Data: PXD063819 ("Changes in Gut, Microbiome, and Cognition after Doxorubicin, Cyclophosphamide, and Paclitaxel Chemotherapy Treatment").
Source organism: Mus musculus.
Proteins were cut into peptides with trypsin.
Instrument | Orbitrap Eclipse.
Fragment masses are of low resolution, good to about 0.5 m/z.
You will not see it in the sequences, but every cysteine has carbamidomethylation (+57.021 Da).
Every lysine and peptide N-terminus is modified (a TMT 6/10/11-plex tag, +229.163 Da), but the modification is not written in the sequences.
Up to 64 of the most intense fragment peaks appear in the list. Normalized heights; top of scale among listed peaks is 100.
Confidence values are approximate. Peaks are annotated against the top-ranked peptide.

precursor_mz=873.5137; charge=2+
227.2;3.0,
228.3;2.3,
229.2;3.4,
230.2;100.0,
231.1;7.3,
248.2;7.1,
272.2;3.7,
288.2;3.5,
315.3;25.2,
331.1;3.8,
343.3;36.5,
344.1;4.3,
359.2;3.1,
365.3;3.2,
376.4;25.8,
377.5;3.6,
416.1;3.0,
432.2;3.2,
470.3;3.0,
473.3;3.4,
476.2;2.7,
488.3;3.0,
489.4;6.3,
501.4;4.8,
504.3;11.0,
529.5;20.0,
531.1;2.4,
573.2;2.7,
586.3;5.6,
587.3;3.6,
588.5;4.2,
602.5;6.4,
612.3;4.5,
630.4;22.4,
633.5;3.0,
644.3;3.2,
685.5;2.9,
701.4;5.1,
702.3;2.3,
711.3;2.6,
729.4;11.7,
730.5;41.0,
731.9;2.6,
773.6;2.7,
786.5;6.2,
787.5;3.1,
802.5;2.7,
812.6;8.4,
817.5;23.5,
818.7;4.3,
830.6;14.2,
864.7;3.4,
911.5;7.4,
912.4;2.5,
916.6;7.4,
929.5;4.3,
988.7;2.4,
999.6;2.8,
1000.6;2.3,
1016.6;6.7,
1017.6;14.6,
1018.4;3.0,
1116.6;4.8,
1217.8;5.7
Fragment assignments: 730.5 is y4, 343.3 is b1, 376.4 is y1, 315.3 is a1, 817.5 is y5, 630.4 is b3, 529.5 is b2, 1017.6 is y7, 830.6 is b5, 729.4 is b4, 504.3 is y2, 812.6 is b5-18, 911.5 is b6-18, 916.6 is y6, 1016.6 is b7, 602.5 is a3, 1217.8 is y9, 701.4 is a4, 1116.6 is y8, 501.4 is a2, 612.3 is b3-18, 818.7 is y5 13C, 929.5 is b6, 377.5 is y1 13C, 359.2 is y1-17, 1018.4 is y7 13C, 633.5 is y3, 912.4 is b6-18 13C, 988.7 is a7
Best hit: IWTVTVSPEQK
Assignment confidence: very strong, 99%
Close rivals: none close
Modified residues: only the fixed ones | Elemental formula: C75[13C]8H134N16[15N]2O22 | Theoretical neutral mass: 1745.0129 Da | Bond coverage: 10 of 10 | Protein's organism: Mus musculus | Observed mass: 1745.013 Da